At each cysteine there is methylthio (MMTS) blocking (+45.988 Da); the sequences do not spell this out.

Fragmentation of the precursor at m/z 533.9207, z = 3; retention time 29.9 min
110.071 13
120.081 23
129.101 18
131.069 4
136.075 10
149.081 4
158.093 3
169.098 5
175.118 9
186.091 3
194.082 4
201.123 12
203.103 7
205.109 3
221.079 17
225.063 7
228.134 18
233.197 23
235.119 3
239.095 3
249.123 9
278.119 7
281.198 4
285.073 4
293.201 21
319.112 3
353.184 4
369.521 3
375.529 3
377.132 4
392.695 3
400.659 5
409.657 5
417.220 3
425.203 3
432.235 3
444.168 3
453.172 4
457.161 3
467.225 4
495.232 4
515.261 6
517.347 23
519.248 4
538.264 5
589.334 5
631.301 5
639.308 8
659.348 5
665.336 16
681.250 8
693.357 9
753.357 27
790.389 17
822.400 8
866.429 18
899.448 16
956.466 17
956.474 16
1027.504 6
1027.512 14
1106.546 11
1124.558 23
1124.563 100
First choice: VQCVPAGPHTFQNR (very strong, 99%)
Modified residues: only the fixed ones | Elemental formula: C68H106N22O19S2 | Monoisotopic mass: 1598.7446 Da | Share of listed intensity explained: 25% | Cleavages seen: 9 of 13 | Order not fixed by the main ion series: V1-Q2, P8-H9, T10-F11, Q12-N13
Identified fragments: immonium H at 110.07, immonium F at 120.08, y1-17 at 158.09, y1 at 175.12, b2 at 228.13, b3 at 377.13, y6-18^2 at 392.70, y3 at 417.22, y5 at 665.34, y7 at 899.45, y8 at 956.47, y9 at 1027.50, y10-18 at 1106.55, y10 at 1124.56

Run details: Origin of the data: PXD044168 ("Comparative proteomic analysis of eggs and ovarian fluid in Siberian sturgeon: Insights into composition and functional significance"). Sample species: Acipenser baerii. The digest was prepared with trypsin. Instrument used: Orbitrap Exploris 480.